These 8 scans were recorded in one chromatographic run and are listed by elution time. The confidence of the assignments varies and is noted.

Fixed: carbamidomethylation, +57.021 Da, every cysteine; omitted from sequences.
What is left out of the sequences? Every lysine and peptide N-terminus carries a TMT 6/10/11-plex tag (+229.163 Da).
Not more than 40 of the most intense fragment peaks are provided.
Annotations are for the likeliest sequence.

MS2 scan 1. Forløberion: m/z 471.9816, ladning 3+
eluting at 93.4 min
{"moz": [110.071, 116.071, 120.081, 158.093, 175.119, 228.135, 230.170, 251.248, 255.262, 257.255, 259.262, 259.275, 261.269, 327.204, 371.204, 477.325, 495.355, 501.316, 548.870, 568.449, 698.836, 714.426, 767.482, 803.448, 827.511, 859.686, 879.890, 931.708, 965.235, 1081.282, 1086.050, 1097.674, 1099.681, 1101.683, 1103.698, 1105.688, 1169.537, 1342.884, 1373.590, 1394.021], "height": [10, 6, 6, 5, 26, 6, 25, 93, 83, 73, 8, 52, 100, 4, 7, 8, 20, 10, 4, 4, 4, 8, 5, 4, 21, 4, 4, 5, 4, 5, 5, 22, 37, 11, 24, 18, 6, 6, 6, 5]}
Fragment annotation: 158.093: y1-NH3+, 175.119: y1+, 230.170: whole tag, 371.204: y3-NH3+, 501.316: y4+, 714.426: y6+, 827.511: y7+
Possible sequences:
1. KLNVLNVR [90%]
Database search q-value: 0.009 | Residues the ladder does not order: N3-V4, L5-V7

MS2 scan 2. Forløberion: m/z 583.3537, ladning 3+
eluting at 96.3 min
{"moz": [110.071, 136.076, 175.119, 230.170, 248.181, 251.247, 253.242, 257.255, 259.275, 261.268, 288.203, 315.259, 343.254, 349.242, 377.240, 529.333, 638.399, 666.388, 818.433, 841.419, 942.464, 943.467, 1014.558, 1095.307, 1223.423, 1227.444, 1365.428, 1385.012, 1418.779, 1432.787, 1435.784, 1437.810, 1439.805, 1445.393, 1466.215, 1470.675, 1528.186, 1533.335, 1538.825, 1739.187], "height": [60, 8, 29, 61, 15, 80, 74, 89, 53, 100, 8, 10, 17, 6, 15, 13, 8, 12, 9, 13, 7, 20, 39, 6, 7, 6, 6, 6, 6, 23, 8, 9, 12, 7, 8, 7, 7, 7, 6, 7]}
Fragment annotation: 175.119: y1+, 230.170: whole tag, 349.242: a1+, 377.240: b1+, 818.433: y7+, 1014.558: y9+
Possible sequences:
1. FKPVTNSVIER [65%]

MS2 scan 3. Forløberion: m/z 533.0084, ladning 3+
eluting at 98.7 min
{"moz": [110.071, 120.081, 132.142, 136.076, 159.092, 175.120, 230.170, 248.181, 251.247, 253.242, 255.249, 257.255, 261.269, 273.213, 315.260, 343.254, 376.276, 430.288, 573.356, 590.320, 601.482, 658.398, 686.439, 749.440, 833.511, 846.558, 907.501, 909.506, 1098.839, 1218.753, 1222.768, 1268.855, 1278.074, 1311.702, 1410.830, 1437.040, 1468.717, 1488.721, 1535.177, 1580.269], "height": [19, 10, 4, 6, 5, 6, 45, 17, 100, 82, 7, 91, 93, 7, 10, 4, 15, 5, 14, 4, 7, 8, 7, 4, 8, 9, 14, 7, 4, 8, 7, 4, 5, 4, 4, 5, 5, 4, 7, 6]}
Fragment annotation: none
Possible sequences: unknown

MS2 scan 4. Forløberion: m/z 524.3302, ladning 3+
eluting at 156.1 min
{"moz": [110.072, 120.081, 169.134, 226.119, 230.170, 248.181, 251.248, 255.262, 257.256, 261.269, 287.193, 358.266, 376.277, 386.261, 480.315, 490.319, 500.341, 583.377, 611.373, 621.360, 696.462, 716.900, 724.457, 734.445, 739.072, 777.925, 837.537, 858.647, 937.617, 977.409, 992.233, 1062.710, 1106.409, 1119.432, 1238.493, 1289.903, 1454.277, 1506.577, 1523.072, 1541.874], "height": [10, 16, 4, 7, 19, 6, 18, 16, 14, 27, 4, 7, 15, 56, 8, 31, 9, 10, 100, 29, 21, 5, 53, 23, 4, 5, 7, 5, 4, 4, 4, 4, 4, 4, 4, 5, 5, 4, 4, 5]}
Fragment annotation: 226.119: int PQ, 230.170: whole tag, 287.193: b1+, 358.266: a2+, 376.277: y1+, 386.261: b2+, 490.319: y2+, 583.377: a4+, 611.373: b4+, 621.360: y3+, 696.462: a5+, 724.457: b5+, 734.445: y4+, 837.537: b6+
Possible sequences:
1. GVPQLILMNK [99%]
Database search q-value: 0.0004 | Residues the ladder does not order: P3-Q4

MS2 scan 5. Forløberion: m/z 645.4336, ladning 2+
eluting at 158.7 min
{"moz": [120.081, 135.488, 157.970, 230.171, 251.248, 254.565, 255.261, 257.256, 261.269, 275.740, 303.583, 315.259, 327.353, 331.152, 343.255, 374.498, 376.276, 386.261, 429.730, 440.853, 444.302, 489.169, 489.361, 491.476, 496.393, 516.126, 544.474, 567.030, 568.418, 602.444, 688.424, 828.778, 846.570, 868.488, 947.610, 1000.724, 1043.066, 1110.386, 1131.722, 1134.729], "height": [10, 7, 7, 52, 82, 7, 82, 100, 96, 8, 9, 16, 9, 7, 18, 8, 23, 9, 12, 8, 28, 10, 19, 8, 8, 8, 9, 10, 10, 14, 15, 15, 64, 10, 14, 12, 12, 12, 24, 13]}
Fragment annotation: 120.081: imm F, 230.171: whole tag, 315.259: a1+, 343.255: b1+, 376.276: y1+, 444.302: b2+, 489.361: y2+, 602.444: y3+, 688.424: b4+, 846.570: y5+, 947.610: y6+
Possible sequences:
1. LTPFIIK [65%]

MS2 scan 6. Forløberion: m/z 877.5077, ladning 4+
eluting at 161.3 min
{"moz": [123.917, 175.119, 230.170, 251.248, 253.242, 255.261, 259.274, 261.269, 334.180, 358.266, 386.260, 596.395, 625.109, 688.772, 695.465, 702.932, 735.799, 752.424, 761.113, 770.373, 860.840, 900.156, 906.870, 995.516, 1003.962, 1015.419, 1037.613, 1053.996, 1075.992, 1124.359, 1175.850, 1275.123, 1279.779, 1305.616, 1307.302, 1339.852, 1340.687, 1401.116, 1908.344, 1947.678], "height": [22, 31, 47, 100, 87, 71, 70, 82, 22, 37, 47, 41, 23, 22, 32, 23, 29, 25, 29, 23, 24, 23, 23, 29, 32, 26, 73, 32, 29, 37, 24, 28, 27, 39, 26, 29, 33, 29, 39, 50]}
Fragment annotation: 175.119: y1+, 230.170: whole tag, 358.266: a2+, 386.260: b2+, 596.395: b4+, 695.465: b5+, 1037.613: b9+, 1340.687: y11+
Possible sequences:
1. GVPIVLGGDPKGKNFLYTNNNSVFIR [60%]

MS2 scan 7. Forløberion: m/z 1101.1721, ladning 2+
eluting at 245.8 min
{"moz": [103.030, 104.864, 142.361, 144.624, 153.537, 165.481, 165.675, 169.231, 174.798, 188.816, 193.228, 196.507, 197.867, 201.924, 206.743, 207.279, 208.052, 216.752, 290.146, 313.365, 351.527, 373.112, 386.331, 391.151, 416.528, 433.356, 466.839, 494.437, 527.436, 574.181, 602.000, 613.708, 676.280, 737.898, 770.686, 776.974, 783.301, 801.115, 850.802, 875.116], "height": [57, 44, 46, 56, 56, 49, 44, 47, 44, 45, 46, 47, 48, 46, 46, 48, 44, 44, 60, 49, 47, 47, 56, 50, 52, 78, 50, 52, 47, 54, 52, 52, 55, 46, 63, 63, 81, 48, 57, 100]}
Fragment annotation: none
Possible sequences: not identified

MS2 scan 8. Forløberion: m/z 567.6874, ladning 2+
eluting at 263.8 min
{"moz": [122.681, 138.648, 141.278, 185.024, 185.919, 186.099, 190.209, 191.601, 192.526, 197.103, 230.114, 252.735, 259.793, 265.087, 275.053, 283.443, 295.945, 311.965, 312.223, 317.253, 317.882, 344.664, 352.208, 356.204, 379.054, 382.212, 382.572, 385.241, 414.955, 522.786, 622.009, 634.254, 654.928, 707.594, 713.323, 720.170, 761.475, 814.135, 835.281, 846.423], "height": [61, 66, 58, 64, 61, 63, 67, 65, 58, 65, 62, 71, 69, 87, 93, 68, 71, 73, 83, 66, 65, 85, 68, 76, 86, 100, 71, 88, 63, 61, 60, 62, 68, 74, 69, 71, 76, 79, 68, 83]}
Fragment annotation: none
Possible sequences: unassigned

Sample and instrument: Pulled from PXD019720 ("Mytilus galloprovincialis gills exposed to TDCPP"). Biological source: Mytilus galloprovincialis. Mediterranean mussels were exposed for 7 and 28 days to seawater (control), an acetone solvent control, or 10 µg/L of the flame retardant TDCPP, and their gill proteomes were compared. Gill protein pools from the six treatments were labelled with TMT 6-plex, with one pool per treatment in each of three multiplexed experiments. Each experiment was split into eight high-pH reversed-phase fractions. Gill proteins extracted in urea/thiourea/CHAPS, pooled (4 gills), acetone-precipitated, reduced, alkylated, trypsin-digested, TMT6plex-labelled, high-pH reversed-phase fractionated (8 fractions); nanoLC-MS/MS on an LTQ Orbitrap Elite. Sample conditions: run type: fraction series; material: gills; mixed conditions: control, solvent control (acetone) and TDCPP 10 µg/L at 7 and 28 days; extract: high pH reversed-phase peptide fraction; fraction: fraction 8. Digest: trypsin. What were the spectra measured on? LTQ Orbitrap Elite.